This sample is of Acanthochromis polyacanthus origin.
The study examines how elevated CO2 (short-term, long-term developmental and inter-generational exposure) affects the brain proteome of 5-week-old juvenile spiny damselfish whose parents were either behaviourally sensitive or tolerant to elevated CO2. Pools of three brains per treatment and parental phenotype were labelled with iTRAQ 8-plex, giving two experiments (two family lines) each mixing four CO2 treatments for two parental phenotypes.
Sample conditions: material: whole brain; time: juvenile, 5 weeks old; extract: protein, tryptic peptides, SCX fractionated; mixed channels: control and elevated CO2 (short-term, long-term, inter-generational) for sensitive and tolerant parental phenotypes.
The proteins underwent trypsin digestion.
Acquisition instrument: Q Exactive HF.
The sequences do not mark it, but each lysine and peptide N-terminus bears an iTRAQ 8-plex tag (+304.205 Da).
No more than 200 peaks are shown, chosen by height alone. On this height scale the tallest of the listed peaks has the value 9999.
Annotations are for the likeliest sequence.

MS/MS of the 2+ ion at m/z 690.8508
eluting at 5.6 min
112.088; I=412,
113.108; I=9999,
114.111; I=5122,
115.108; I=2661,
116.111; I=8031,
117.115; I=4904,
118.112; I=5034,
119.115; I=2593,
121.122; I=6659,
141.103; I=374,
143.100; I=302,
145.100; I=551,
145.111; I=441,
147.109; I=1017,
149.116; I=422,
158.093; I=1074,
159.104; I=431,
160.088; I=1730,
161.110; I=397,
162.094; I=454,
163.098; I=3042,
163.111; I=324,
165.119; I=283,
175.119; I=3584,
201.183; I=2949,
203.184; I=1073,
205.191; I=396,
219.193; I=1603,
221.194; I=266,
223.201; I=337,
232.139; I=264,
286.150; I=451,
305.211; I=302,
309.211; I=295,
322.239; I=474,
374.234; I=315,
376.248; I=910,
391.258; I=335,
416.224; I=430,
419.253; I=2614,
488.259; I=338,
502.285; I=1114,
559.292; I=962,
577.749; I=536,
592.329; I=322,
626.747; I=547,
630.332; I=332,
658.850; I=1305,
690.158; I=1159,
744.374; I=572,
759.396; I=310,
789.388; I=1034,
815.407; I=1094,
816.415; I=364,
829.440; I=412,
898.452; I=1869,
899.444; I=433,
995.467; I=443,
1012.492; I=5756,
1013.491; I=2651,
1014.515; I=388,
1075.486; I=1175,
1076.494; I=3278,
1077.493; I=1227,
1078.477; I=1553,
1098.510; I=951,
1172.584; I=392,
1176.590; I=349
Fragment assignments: 175.12 y1 | 232.14 y2 | 488.26 y5 | 559.29 y6 | 630.33 y7 | 744.37 y8 | 815.41 y9 | 419.25 b1 | 158.09 y1-NH3 | 286.15 y3-NH3 | 898.45 y10-CH4SO | 829.44 b6-CH4SO | 391.26 a1 | 658.85 precursor-CH4SO^2 | 112.09 immonium R-NH3 | 305.21 cleaved tag | 113.11 reporter ion | 114.11 reporter ion | 115.11 reporter ion | 116.11 reporter ion | 117.12 reporter ion | 118.11 reporter ion | 119.12 reporter ion | 121.12 reporter ion | 816.42 y9 13C
Rank 1: NM[Oxidation]ANAAGQAGR
Assignment confidence: 99%
Mods: oxidation on M2
Chemical formula: C47[13C]7H93N20[15N]O19S
Monoisotopic mass: 1379.6883 Da
Explained intensity: 59%
Bonds covered: 8 of 10
Taxon: Acanthochromis polyacanthus
Stretches of unproven order: G7-A9